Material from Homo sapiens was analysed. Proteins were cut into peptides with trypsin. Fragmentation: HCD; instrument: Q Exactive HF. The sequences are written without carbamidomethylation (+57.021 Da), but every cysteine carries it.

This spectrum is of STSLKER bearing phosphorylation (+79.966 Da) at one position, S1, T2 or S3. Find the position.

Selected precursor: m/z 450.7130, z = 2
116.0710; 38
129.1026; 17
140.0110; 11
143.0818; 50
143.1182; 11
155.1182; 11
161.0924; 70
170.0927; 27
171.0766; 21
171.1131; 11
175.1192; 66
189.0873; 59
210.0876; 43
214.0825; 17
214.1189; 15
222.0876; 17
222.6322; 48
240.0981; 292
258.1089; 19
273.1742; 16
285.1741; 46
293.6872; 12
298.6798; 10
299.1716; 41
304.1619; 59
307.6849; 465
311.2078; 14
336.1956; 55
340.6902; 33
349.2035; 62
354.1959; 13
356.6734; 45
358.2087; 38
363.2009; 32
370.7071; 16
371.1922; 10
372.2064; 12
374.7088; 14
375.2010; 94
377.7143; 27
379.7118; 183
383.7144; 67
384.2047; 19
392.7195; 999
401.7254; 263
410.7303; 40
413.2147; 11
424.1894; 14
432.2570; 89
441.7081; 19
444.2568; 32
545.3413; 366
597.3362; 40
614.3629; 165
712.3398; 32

Site = S3; peptide = STS(ph)LKER. Looking at b2 at 189.0873, y5 2+ at 356.6734 and y5 at 712.3398, the match is with S3, not with T2. S3, not S1, is consistent with b2 at 189.0873, y5 2+ at 356.6734 and y5 at 712.3398.

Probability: 0.99
Peaks accounted for:
a2: 161.09
b2-H2O: 171.08
y1: 175.12
b2: 189.09
b3-H3PO4: 258.11
y4 2+: 273.17
y2: 304.16
y5-H3PO4 2+: 307.68
y5 2+: 356.67
y6-H3PO4 2+: 358.21
b4-H3PO4: 371.19
p-H3PO4 2+: 401.73
y3: 432.26
p-H2O 2+: 441.71
y4: 545.34
y5-H3PO4: 614.36
y5: 712.34